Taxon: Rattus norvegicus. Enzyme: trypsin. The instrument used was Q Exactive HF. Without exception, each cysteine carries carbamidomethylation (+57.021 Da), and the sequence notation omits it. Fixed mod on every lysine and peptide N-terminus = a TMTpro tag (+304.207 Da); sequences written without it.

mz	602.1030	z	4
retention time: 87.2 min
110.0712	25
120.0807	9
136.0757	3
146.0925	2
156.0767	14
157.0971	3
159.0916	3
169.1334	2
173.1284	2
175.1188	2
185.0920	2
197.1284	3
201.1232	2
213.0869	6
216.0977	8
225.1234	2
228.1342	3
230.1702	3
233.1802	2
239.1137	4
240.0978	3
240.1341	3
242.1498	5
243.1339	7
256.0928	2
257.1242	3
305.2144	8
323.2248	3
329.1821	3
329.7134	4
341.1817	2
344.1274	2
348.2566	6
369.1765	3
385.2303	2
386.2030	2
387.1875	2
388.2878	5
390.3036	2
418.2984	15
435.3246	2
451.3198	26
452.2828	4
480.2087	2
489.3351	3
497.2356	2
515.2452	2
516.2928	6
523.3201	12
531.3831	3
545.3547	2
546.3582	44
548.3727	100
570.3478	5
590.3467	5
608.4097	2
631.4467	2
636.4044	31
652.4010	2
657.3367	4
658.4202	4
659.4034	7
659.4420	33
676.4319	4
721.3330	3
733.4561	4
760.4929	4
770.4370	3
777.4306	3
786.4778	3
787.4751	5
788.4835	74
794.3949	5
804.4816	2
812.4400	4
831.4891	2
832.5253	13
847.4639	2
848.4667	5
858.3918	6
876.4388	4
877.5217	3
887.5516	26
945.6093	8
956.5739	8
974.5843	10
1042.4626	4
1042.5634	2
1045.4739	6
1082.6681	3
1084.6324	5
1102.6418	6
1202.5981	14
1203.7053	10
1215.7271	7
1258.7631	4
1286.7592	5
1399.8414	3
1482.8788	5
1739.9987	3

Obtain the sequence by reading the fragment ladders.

In neutral form, the 4+ precursor at m/z 602.1030 has a mass of 2404.383 Da.

y series, C-terminal end first, starting from the mass of water plus a proton (19.018):
y1 451.3198: +432.3020 = K(+304.21)
y2 548.3727: +97.0529 = P
y3 676.4319: +128.0592 = Q
Beyond the last y ion, up to the whole peptide (MH+): 1728.96 = a stretch that the mass alone does not identify

b series, reading in from the N-terminus, initial value a proton (1.007):
b1 418.2984: +417.2911 = L/I with the terminal +304.21
b2 546.3582: +128.0598 = Q
b3 659.4420: +113.0838 = L/I
b4 788.4835: +129.0415 = E
b5 887.5516: +99.0681 = V
b6 974.5843: +87.0327 = S
b7 1102.6418: +128.0575 = Q
b8 1215.7271: +113.0853 = L/I

Across the two ladders, b 1215.7271 to the complement of y 676.4319: 514.24 = a stretch that the mass alone does not identify

Putting the steps together: LQLEVSQL[gap 514.24]QPK. This is not a full sequence. Mass does not tell L from I, so L stands for either.

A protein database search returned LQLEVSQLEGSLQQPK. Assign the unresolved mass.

The gap of 514.24 is EGSLQ, calculated 514.239.
Total: 2404.382 Da calculated, 2404.383 Da from the precursor.

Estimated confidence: almost certain, 99%
Ion assignments:
* 173.1284 = internal-SL-CO
* 201.1232 = internal-SL
* 216.0977 = internal-SQ
* 225.1234 = internal-LE-H2O
* 242.1498 = internal-QL
* 243.1339 = internal-LE
* 257.1242 = internal-QQ
* 305.2144 = whole tag
* 329.1821 = internal-SQL
* 386.2030 = internal-GSLQ
* 387.1875 = internal-LEGS
* 390.3036 = a1
* 418.2984 = b1
* 451.3198 = y1
* 546.3582 = b2
* 548.3727 = y2
* 631.4467 = a3
* 658.4202 = y3-H2O
* 659.4034 = y3-NH3
* 659.4420 = b3
* 676.4319 = y3
* 760.4929 = a4
* 786.4778 = y4-H2O
* 788.4835 = b4
* 887.5516 = b5
* 956.5739 = b6-H2O
* 974.5843 = b6
* 1084.6324 = b7-H2O
* 1102.6418 = b7
* 1215.7271 = b8